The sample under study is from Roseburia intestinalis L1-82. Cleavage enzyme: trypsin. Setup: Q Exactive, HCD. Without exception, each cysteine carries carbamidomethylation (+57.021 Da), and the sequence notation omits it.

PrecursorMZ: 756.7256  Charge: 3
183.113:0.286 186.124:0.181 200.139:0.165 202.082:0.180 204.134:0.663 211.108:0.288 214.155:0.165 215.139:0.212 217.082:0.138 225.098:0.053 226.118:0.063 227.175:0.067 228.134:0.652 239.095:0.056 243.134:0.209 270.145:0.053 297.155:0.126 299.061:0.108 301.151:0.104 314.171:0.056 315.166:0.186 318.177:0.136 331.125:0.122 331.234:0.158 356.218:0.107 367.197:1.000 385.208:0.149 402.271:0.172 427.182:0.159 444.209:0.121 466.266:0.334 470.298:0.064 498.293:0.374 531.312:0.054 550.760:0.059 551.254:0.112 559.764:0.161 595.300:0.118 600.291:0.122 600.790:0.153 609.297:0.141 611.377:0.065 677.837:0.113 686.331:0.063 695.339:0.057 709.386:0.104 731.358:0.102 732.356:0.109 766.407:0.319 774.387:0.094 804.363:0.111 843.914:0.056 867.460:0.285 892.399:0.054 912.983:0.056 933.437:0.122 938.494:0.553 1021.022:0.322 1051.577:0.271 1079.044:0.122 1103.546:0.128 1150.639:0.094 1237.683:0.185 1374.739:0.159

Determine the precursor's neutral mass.
That works out to 2267.155 Da: (m/z − 1.00728) × 3.

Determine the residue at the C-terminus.
K = lysine.

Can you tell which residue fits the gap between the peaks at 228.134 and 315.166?
With a residue mass of 87.032, serine (S) matches the gap of 87.032.

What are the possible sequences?
INSEIEAHHSVIATGGSVVYGK
Match probability: 0.99
Alternative assignments: none

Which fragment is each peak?
186.124 y2-H2O, 200.139 a2, 202.082 internal NS, 204.134 y2, 211.108 b2-NH3, 215.139 internal EI-CO, 217.082 internal SE, 225.098 internal HS, 228.134 b2, 243.134 internal EI, 297.155 b3-H2O, 301.151 internal GGSV, 314.171 internal IEA, 315.166 b3, 318.177 y6-NH3 2+, 331.125 internal NSE, 367.197 y3, 427.182 b4-NH3, 444.209 b4, 466.266 y4, 550.760 b10-H2O 2+, 551.254 b10-NH3 2+, 559.764 b10 2+, 600.291 b11-H2O 2+, 600.790 b11-NH3 2+, 609.297 b11 2+, 686.331 b6, 709.386 y7, 766.407 y8, 843.914 b17-NH3 2+, 867.460 y9, 912.983 y18 2+, 938.494 y10, 1021.022 y20 2+, 1051.577 y11, 1150.639 y12, 1237.683 y13, 1374.739 y14